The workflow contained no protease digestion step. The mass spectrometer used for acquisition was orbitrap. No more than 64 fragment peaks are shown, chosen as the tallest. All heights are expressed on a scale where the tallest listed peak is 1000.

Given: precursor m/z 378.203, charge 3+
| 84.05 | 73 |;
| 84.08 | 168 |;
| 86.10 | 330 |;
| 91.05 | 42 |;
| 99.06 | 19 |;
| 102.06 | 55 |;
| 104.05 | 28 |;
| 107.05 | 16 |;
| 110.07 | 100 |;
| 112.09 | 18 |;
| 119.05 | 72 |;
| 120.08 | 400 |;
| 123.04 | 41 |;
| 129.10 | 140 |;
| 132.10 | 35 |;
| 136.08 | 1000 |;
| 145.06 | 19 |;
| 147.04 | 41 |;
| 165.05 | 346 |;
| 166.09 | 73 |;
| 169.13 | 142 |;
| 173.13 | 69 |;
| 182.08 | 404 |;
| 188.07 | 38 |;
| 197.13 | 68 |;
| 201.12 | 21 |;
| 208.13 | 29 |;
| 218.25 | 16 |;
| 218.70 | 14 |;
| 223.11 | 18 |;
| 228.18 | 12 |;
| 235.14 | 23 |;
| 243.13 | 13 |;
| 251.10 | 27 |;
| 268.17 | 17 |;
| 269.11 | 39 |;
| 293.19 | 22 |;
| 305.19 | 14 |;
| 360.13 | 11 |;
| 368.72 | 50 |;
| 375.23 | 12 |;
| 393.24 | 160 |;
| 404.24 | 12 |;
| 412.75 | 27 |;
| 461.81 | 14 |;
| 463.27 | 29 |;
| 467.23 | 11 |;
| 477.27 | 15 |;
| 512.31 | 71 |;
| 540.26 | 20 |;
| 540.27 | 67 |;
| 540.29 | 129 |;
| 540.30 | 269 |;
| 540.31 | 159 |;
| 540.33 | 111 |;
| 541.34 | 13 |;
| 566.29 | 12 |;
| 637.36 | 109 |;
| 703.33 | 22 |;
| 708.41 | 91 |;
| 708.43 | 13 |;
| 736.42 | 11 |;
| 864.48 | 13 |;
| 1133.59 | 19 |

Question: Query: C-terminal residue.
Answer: Tyrosine (Y)

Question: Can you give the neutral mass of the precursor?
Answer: Neutral mass: 1131.587 Da; formula: (m/z − 1.00728) × 3.

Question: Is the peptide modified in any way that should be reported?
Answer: No, none.

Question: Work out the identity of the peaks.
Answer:
y_1 +Y 182.08
y_2 +S 269.11
b_3 +RVH 393.24
b_4 +F 540.30
b_5 +P 637.36
b_6 +V 736.42
b_6²⁺ 368.72
b_7²⁺ +A 404.24
b_8 +G 864.48
y_2-H2O 251.10
b_3-H2O 375.23
a_2 228.18
a_6 708.43
internal GS 145.06
internal PV-CO 169.13
internal PV 197.13
internal PVA 268.17
H immonium 110.07
R-NH3 immonium 112.09
F immonium 120.08
Y immonium 136.08

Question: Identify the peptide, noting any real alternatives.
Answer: RVHFPVAGSY
Confidence: 99%

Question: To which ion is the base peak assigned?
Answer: That's Y immonium at m/z 136.08, in other words the immonium ion of tyrosine.

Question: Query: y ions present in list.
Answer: y1 and y2.

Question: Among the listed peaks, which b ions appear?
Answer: b3, b4, b5, b6, b7 and b8.